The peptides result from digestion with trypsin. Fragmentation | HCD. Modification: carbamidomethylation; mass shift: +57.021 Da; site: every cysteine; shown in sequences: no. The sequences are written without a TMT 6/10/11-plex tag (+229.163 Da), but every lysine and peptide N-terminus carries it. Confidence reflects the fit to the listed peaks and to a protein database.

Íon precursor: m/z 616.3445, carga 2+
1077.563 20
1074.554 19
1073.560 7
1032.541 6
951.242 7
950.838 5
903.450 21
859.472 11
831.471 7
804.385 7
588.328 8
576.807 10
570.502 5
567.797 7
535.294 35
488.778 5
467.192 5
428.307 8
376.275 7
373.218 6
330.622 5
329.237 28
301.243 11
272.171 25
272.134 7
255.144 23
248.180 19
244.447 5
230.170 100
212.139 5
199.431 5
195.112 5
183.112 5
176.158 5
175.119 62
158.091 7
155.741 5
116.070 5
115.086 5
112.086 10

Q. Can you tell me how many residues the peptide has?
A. 10 residues long.

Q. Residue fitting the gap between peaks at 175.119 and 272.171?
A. Subtraction gives 97.052, which matches the residue mass of proline (P) (97.053).

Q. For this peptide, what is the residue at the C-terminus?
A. R, arginine.

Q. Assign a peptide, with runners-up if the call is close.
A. VVTGSGETPR [98%]

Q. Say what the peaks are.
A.
230.170,tag ion
175.119,y1
329.237,b1
272.171,y2
255.144,y2-NH3
903.450,y9
859.472,b7
301.243,a1
112.086,imm(R-NH3)
428.307,b2
158.091,y1-NH3
831.471,a7
804.385,y8
373.218,y3